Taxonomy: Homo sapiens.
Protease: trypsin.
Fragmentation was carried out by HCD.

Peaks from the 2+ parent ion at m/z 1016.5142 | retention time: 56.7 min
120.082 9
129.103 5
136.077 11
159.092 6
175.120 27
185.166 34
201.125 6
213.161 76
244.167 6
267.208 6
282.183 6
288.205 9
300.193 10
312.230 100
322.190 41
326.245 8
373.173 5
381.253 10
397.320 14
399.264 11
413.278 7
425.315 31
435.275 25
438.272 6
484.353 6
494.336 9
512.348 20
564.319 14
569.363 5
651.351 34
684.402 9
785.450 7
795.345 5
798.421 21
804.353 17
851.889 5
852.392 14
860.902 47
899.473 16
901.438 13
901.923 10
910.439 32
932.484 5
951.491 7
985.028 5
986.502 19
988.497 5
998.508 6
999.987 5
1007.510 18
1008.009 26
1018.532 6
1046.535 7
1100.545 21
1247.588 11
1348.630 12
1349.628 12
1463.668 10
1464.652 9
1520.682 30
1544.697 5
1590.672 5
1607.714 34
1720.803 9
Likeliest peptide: VIVLSGDTM(ox)NSTFSEIFR
P(correct): 99%
Other contenders: n/a
Calculated monoisotopic mass: 2030.9983 Da; Matched intensity: 87%; Bonds covered: 16 of 17; Protein: Transketolase-like protein 2 (TKTL2, Q9H0I9); Species: Homo sapiens; Neutral mass: 2031.014 Da; Order taken from the database: V1-I2
Peak annotations: 175.120 is y1; 322.190 is y2; 435.275 is y3; 564.319 is y4; 651.351 is y5; 798.421 is y6; 899.473 is y7; 986.502 is y8; 1100.545 is y9; 1247.588 is y10; 1348.630 is y11; 1463.668 is y12; 1520.682 is y13; 1607.714 is y14; 804.353 is y14(2+); 1720.803 is y15; 860.902 is y15(2+); 910.439 is y16(2+); 213.161 is b2; 312.230 is b3; 425.315 is b4; 512.348 is b5; 684.402 is b7; 785.450 is b8; 932.484 is b9; 1046.535 is b10; 852.392 is y15-NH3(2+); 901.438 is y16-H2O(2+); 901.923 is y16-NH3(2+); 494.336 is b5-H2O; 185.166 is a2; 397.320 is a4; 484.353 is a5; 1018.532 is a10; 1007.510 is parent-H2O(2+); 1008.009 is parent-NH3(2+); 201.125 is LS internal; 282.183 is VLS-H2O internal; 300.193 is VLS internal; 326.245 is IVL internal; 373.173 is LSGD internal; 413.278 is IVLS internal; 120.082 is imm. F; 1349.628 is y11 isotope